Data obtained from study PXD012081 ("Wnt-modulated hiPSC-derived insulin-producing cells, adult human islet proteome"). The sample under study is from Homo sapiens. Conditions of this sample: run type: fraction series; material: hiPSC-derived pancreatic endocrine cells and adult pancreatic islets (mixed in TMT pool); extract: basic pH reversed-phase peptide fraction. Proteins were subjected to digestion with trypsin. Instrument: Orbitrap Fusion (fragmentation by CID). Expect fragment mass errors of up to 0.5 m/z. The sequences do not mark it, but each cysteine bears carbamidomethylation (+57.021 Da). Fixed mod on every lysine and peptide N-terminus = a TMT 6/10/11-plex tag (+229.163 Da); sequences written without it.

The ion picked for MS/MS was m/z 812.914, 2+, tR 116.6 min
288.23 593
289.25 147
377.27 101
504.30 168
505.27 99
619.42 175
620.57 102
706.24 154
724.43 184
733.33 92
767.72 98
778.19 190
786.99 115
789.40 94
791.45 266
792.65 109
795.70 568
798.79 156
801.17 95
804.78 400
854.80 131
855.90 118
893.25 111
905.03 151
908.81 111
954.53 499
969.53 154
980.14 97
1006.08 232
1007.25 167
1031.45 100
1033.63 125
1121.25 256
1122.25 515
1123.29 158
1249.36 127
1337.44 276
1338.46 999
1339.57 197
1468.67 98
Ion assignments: 288.23 is y2 +LR, 504.30 is y4 +TD, 377.27 is b1 +F, 733.33 is b4 +LEN, 893.25 is b5 +C, 1121.25 is b7 +LD, 1337.44 is b9 +TD, 619.42 is b3 or y5, 804.78 is precursor-NH3 2+
ID: FLENCLDTDLR, 0.99
Monoisotopic mass: 1623.8129 Da; Share of listed intensity explained: 25%; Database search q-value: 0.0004; Source protein: FAD-dependent oxidoreductase domain-containing protein 2 (FOXRED2, Q8IWF2); Residues whose order the peaks leave open: L2-N4, L6-D7, T8-D9, L10-R11